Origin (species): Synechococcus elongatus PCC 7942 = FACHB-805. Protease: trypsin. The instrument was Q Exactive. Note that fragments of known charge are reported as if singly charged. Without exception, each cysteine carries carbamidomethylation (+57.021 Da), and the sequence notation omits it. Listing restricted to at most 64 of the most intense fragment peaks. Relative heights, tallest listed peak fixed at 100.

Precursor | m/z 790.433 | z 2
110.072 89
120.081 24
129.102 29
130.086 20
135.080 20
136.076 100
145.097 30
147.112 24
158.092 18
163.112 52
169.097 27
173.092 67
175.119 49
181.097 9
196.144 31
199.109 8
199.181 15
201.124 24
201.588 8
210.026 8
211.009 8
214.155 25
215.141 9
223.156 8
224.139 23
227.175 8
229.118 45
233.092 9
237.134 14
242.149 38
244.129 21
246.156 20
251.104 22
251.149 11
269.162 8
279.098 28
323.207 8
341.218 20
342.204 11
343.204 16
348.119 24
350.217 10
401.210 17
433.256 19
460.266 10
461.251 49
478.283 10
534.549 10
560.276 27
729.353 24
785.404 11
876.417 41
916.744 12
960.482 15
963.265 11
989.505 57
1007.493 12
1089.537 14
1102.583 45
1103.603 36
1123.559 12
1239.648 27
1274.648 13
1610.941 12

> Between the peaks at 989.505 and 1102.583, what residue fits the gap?
Subtraction gives 113.078, which matches the residue mass of leucine or isoleucine (L/I) (113.084).

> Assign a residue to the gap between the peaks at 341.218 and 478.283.
Here the gap is 137.065, a match for histidine (H) with its residue mass of 137.059.

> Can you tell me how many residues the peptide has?
13 residues.

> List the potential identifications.
QLVHLLFEQAPER
Assignment confidence: 99%
Lower-ranked matches: nothing close

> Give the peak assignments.
y1 (175.119), y3 (401.210), y6 (729.353), y7 (876.417), y8 (989.505), y9 (1102.583), y10 (1239.648), b2 (242.149), b3 (341.218), b4 (478.283), y1-NH3 (158.092), b2-H2O (224.139), b3-H2O (323.207), b4-H2O (460.266), b4-NH3 (461.251), a2 (214.155), internal LVH (350.217), imm. H (110.072), imm. F (120.081)